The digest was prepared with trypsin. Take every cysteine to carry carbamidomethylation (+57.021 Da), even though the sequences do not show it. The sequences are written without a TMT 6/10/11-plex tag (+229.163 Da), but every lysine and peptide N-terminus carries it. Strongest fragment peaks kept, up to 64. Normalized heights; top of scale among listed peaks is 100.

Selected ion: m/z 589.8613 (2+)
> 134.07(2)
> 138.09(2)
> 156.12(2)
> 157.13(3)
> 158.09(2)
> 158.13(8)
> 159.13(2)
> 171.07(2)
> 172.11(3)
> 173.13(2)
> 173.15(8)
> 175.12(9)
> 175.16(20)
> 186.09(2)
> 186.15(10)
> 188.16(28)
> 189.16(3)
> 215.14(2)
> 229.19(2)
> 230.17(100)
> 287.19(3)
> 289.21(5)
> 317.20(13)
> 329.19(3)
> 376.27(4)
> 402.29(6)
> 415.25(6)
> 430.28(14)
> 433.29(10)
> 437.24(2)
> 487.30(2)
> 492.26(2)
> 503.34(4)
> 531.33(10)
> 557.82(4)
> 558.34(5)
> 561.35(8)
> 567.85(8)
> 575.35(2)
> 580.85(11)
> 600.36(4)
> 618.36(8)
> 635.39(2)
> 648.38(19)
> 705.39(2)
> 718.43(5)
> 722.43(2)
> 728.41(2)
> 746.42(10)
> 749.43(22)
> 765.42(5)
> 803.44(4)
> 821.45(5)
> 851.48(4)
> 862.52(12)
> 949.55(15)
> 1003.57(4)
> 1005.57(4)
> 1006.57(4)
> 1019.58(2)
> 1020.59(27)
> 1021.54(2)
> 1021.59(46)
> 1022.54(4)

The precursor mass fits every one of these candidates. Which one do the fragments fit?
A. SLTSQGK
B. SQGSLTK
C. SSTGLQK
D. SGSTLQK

A fits best.

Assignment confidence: near certain
Labelled peaks: 376.27 -> y1 +K, 433.29 -> y2 +G, 561.35 -> y3 +Q, 648.38 -> y4 +S, 749.43 -> y5 +T, 862.52 -> y6 +L, 317.20 -> b1 +S, 430.28 -> b2 +L, 531.33 -> b3 +T, 618.36 -> b4 +S, 746.42 -> b5 +Q, 803.44 -> b6 +G, 600.36 -> b4-H2O, 728.41 -> b5-H2O, 289.21 -> a1, 402.29 -> a2, 503.34 -> a3, 718.43 -> a5, 580.85 -> p-H2O²⁺, 230.17 -> tag ion